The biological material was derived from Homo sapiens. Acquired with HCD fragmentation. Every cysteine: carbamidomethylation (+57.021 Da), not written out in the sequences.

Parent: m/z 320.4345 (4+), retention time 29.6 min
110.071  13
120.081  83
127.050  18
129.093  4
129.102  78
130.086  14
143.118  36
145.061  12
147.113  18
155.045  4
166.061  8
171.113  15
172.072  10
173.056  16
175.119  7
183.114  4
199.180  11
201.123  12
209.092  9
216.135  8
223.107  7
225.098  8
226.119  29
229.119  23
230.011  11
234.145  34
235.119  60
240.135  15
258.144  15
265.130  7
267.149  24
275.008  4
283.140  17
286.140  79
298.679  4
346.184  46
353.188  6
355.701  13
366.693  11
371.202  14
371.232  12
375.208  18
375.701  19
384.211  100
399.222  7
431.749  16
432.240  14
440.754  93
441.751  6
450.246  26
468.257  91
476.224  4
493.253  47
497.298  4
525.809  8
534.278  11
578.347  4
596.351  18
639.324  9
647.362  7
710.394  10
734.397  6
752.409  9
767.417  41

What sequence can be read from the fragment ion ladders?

Precursor neutral mass is 1277.709 Da (m/z 320.4345, charge state 4+).

y-ion ladder, read starting at the C-terminus, from H2O plus a proton (19.018):
y1 147.113: +128.095 = K
y2 234.145: +87.032 = S
y3 371.202: +137.057 = H
y4 468.257: +97.055 = P
y5 596.351: +128.094 = K
y6 710.394: +114.043 = N
y7 767.417: +57.023 = G
What is left from the last y ion to MH+: 511.30 = an unresolved gap

b ions: N-terminus first, starting mass one proton (1.007):
b2 229.119: +228.112 = tentatively D + L/I, or E + V, or M + P, order unknown
b3 286.140: +57.021 = G
b4 399.222: +113.082 = L/I

b 399.222 plus y 767.417 differs from the neutral mass plus two protons by 113.08 = L/I

These singly charged ions give only part of the sequence: [gap 228.112]GLLGNKPHSK. L is written for L/I.

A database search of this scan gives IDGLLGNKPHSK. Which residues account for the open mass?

228.112: ID, 228.111 by calculation
Peptide mass: 1277.709 Da (calculated).

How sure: firm
Peaks accounted for:
384.211	y7^2+
440.754	y8^2+
468.257	y4
286.140	b3
129.102	y1-H2O
235.119	internal PH
767.417	y7
143.118	internal GL-CO
234.145	y2
226.119	y4-NH3^2+
450.246	y4-H2O
229.119	b2
375.701	y7-NH3^2+
375.208	y7-H2O^2+
147.113	y1
596.351	y5
173.056	internal DG
431.749	y8-H2O^2+
258.144	a3
171.113	internal GL
371.202	y3
432.240	y8-NH3^2+
130.086	y1-NH3
110.071	imm H
355.701	y6^2+
145.061	internal DG-CO
371.232	a4
201.123	a2
710.394	y6
172.072	internal GN
216.135	y2-H2O
525.809	y10^2+
225.098	internal HS
399.222	b4
298.679	y5^2+
578.347	y5-H2O
497.298	y9^2+